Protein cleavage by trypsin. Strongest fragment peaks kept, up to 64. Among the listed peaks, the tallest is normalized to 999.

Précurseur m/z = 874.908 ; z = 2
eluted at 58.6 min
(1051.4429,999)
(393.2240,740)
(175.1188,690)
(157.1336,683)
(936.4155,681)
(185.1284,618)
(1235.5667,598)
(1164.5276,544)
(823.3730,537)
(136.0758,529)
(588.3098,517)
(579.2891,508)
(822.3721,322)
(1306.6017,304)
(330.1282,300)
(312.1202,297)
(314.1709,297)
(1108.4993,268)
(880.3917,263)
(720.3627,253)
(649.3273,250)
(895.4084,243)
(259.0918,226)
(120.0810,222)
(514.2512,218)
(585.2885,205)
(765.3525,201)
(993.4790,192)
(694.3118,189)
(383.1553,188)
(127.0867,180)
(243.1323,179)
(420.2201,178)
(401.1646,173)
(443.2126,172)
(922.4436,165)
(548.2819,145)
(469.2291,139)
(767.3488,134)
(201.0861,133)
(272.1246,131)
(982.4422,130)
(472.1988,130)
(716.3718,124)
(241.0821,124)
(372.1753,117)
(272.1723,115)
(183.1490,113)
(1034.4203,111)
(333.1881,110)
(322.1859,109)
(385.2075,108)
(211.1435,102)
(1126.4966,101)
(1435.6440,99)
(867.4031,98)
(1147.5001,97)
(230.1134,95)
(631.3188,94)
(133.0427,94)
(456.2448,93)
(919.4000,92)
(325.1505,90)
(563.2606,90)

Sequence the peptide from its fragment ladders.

The precursor, m/z 874.908 with charge state 2+, has neutral mass 1747.801 Da.

Stepping through the y ions from the C-terminus, beginning from water plus a proton (19.018):
y1 175.1188: +156.1010 = R
y2 322.1859: +147.0671 = F
y3 393.2240: +71.0381 = A
y? 579.2891: +186.0651 = a gap (could be W, or A + D, or E + G, in either order)
y? 694.3118: +115.0227 = D
y? 765.3525: +71.0407 = A
y? 822.3721: +57.0196 = G
y? 936.4155: +114.0434 = N
y? 1051.4429: +115.0274 = D
y? 1164.5276: +113.0847 = L/I
y? 1235.5667: +71.0391 = A
y? 1306.6017: +71.0350 = A
y? 1435.6440: +129.0423 = E
Final y -> MH+: 313.16 = residues left unassigned

In the b series, reading runs from the N-terminus and begins at a proton (1.007):
b2 185.1284: +184.1211 = a gap (could be A + L/I, in either order)
b3 314.1709: +129.0425 = E
b4 443.2126: +129.0417 = E
b5 514.2512: +71.0386 = A
b6 585.2885: +71.0373 = A

Combined: [184.1211 Da]EEAALDNGAD[186.0651 Da]AFR. These steps give only the mass of each gap. Mass does not tell L from I, so L stands for either.

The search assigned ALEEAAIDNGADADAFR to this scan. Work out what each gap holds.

- AL: calculated 184.121, observed 184.1211
- AD: calculated 186.064, observed 186.0651
The peptide's calculated mass is 1747.801 Da.

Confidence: 99%
Peaks accounted for: 120.0810 Imm-F, 157.1336 a2, 175.1188 y1, 185.1284 b2, 201.0861 EA internal, 241.0821 EE-H2O internal, 243.1323 LE internal, 259.0918 EE internal, 272.1246 EAA internal, 312.1202 EEA-H2O internal, 314.1709 b3, 322.1859 y2, 330.1282 EEA internal, 372.1753 LEE internal, 385.2075 EAAI internal, 393.2240 y3, 401.1646 EEAA internal, 443.2126 b4, 514.2512 b5, 579.2891 y5, 585.2885 b6, 694.3118 y6, 765.3525 y7, 822.3721 y8, 936.4155 y9, 1034.4203 y10-NH3, 1051.4429 y10, 1147.5001 y11-NH3, 1164.5276 y11, 1235.5667 y12, 1306.6017 y13, 1435.6440 y14